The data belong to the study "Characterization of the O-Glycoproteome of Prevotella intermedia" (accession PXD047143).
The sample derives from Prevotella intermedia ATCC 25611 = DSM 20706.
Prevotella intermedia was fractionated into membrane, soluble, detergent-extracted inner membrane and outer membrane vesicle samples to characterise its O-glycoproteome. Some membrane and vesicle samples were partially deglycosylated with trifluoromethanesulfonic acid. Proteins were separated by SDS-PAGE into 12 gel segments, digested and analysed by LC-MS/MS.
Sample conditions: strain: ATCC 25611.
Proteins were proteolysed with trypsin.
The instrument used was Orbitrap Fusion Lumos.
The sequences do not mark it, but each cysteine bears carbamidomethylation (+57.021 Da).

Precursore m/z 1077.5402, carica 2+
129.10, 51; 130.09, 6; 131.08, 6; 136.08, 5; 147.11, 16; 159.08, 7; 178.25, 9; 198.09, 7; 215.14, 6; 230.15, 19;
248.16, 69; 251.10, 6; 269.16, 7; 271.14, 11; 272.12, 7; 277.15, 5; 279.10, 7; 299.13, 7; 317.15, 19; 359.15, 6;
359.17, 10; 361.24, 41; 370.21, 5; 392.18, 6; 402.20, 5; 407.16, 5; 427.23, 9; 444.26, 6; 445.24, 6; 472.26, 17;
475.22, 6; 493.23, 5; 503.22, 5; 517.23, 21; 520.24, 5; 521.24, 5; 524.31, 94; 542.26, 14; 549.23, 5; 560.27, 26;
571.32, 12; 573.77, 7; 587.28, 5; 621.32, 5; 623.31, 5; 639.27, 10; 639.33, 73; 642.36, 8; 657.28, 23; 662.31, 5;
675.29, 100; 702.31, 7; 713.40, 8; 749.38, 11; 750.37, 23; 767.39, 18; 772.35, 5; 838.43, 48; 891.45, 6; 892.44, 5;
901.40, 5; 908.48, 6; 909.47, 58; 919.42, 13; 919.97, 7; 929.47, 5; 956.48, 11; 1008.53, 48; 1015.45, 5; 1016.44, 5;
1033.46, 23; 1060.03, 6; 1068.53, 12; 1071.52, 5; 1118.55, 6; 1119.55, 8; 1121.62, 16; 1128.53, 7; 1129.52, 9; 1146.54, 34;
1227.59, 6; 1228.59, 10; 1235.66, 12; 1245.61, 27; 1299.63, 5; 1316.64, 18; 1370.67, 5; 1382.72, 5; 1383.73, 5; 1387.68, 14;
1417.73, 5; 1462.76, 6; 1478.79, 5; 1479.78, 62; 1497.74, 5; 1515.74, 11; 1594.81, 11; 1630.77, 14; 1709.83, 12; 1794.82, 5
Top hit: GTGTKDDPFNIVAAQN[+0.9840]YITK
Estimated probability: 0.99
Mods: deamidation on N16
Elemental formula: C95H148N24O33
Theoretical neutral mass: 2153.0641 Da
Precursor mass error: +0.8 ppm
Explained intensity: 91%
Backbone bonds with an ion: 17 of 19
Neutral mass: 2153.066 Da
Residues the ladder does not order: G1-T2, G3-T4
Peak assignments: y1-H2O = 129.10 | y1-NH3 = 130.09 | a2 = 131.08 | imm. Y = 136.08 | y1 = 147.11 | b2 = 159.08 | b3-H2O = 198.09 | internal-IT = 215.14 | y2-H2O = 230.15 | y2 = 248.16 | internal-N[+0.9840]Y-CO = 251.10 | internal-AAQ = 271.14 | internal-YI = 277.15 | internal-N[+0.9840]Y = 279.10 | b4-H2O = 299.13 | b4 = 317.15 | internal-KDD = 359.15 | internal-PFN = 359.17 | y3 = 361.24 | internal-VAAQ = 370.21 | internal-N[+0.9840]YI = 392.18 | internal-GTKD = 402.20 | internal-QN[+0.9840]Y = 407.16 | b5-H2O = 427.23 | b5 = 445.24 | internal-PFNI = 472.26 | internal-N[+0.9840]YIT = 493.23 | b10(2+) = 517.23 | internal-QN[+0.9840]YI = 520.24 | y4 = 524.31 | b6-H2O = 542.26 | b6 = 560.27 | internal-PFNIV = 571.32 | b11(2+) = 573.77 | y5-H2O = 621.32 | b12(2+) = 623.31 | y5 = 639.33 | internal-PFNIVA = 642.36 | b7-H2O = 657.28 | b7 = 675.29 | y6-H2O = 749.38 | y6-NH3 = 750.37 | y6 = 767.39 | b8 = 772.35 | y7 = 838.43 | y8-H2O = 891.45 | y8-NH3 = 892.44 | b9-H2O = 901.40 | y8 = 909.47 | b9 = 919.42 | y9 = 1008.53 | b10-H2O = 1015.45 | b10-NH3 = 1016.44 | b10 = 1033.46 | p-H2O(2+) = 1068.53 | a11 = 1118.55 | a11 iso1 = 1119.55 | y10 = 1121.62 | b11-H2O = 1128.53 | b11-NH3 = 1129.52 | b11 = 1146.54 | b12-H2O = 1227.59 | b12-NH3 = 1228.59 | y11 = 1235.66 | b12 = 1245.61 | b13-NH3 = 1299.63 | b13 = 1316.64 | b14-NH3 = 1370.67 | y12 = 1382.72 | y12 iso1 = 1383.73 | b14 = 1387.68 | y13-NH3 = 1462.76 | y13 = 1479.78 | b15-H2O = 1497.74 | b15 = 1515.74 | y14 = 1594.81 | b16 = 1630.77 | y15 = 1709.83